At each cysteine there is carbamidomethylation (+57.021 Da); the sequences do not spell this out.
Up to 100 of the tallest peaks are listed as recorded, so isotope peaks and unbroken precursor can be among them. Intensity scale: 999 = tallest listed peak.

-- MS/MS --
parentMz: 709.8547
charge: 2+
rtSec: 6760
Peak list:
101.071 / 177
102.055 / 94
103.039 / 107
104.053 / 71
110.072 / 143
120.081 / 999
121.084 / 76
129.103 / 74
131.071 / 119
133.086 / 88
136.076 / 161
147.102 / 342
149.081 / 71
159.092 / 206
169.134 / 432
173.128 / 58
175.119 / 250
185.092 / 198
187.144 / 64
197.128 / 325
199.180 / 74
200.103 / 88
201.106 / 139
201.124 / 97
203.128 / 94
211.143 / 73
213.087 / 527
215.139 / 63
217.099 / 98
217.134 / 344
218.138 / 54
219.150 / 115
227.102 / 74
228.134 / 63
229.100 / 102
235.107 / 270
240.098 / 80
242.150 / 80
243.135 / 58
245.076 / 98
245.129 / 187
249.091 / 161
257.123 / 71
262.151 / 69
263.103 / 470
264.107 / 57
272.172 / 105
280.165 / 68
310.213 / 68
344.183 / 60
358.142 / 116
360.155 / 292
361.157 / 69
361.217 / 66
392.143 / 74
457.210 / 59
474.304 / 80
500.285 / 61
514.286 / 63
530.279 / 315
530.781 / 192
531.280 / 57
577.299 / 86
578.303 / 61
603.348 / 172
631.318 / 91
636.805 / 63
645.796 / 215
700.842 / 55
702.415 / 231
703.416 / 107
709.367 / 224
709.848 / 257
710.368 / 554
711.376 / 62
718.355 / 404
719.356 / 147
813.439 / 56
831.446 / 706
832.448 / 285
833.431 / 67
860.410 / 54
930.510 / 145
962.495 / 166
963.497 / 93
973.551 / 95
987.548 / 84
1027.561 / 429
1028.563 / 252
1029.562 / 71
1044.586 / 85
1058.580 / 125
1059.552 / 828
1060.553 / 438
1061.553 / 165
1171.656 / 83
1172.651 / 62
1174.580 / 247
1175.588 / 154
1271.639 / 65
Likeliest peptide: FPDPMEVEIVSR
Confidence: very high, 99%
Lower-ranked matches: none close
Elemental formula: C63H99N15O20S; Calculated monoisotopic mass: 1417.6912 Da; Precursor mass error: +2.6 ppm; Bond coverage: 10 of 11; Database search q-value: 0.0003; Protein's organism: Chlamydomonas reinhardtii; Order not shown by the fragments: M5-E6
Peak identities:
- 175.119: y1
- 262.151: y2
- 361.217: y3
- 474.304: y4
- 603.348: y5
- 702.415: y6
- 962.495: y8
- 1059.552: y9
- 530.279: y9++
- 1174.580: y10
- 1271.639: y11
- 245.129: b2
- 360.155: b3
- 457.210: b4
- 813.439: y7-H2O
- 217.134: a2
- 700.842: parent-H2O++
- 358.142: int. PME
- 102.055: imm. E
- 104.053: imm. M
- 120.081: imm. F
- 121.084: imm. F isotope
- 218.138: a2 isotope
- 361.157: b3 isotope
- 530.781: y9++ isotope
- 531.280: y9++ 2nd isotope
- 703.416: y6 isotope
- 963.497: y8 isotope
- 1060.553: y9 isotope
- 1061.553: y9 2nd isotope
- 1175.588: y10 isotope

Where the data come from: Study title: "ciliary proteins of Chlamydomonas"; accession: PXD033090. The origin of the sample is Chlamydomonas reinhardtii. Experimental condition: strain: 21gr (CC-1690, mt+); genotype: wild type; material: cilia. The enzyme used for digestion was trypsin. MS instrument: Q Exactive HF | fragmentation: HCD.